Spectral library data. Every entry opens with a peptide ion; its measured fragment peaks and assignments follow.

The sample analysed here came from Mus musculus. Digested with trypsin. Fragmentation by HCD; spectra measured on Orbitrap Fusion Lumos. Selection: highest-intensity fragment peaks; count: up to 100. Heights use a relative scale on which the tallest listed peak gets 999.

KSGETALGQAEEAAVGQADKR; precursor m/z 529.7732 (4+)
167.51 136
171.11 149 <LG internal>
173.09 172 <TA internal>
173.13 162
175.12 371 <y1>
178.23 354
180.68 149
183.15 182
186.09 233 <GQ internal>
186.12 175
201.12 207
228.14 189 <AVG internal>
231.10 159 <ET internal>
240.14 261
240.52 182
258.14 176
260.02 139
272.17 317
303.21 519 <y2>
337.68 197 <y6^2>
345.07 156
391.22 187
401.17 246 <AEEA internal>
407.24 208
418.23 167
424.74 255
430.85 188
458.26 415 <y9^2>
472.27 350
480.78 346
481.27 210
503.52 158
512.22 210
519.26 222
521.25 199
522.78 312 <y10^2>
533.23 209
574.28 837 <b6>
587.30 181 <y11^2>
602.76 239
622.82 426 <y12^2>
637.26 191
674.36 999 <y6>
687.37 298 <b7>
713.41 357
715.36 228 <y14^2>
719.35 302
773.43 466 <y7>
889.46 433
913.46 222 <y18-18^2>
915.51 322 <y9>
966.93 206
1451.80 203
Probability correct: 99%

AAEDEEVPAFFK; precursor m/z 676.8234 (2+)
120.08 110 <imm(F)>
129.10 216 <y1-18>
130.09 70 <y1-17>
136.08 114
141.10 34
143.08 322 <b2>
147.11 104 <y1>
155.08 65
159.09 51
167.08 68
169.10 80
169.13 133
173.09 47
175.12 95
178.24 45
183.15 60
185.09 40
187.14 438
197.13 45
199.07 46
199.11 33
201.09 85
201.12 35
212.10 48
213.09 36
215.14 183
216.10 38
217.08 62
217.14 92
226.12 53
227.07 52
227.10 54
229.12 32
237.12 56
241.08 60
244.17 48
245.08 119
248.16 39
259.09 48
272.12 76 <b3>
276.17 43 <y2-18>
294.18 150 <y2>
298.18 78
299.18 58
315.57 32
316.11 70 <AED internal>
316.17 104 <PAF internal>
356.11 76 <EDE-18 internal>
374.12 92 <EDE internal>
387.15 69 <b4>
411.26 36
428.25 50
435.24 59
441.25 133 <y3>
448.25 55
463.23 69 <PAFF internal>
473.19 38 <DEEV internal>
483.74 35
484.24 36
485.15 75
485.28 50
499.77 34
512.29 42 <y4>
516.28 33
532.26 33 <y9-18^2>
609.34 999 <y5>
628.31 76
631.29 45
634.33 39
645.23 44 <b6>
658.35 35
707.37 53
708.40 262 <y6>
709.39 108
722.33 43
745.40 57
766.39 56
822.42 43
823.41 52
824.40 95
830.45 84
837.45 165 <y7>
892.46 66
895.44 53
922.46 94
923.47 251
948.48 71 <y8-18>
966.49 214 <y8>
993.50 42
1024.49 77
1025.48 33
1035.55 54
1036.57 57
1081.52 280 <y9>
1107.55 36
1108.55 57
1136.61 58
1137.61 163
1192.56 40 <y10-18>
1210.57 64 <y10>
Probability correct: 99%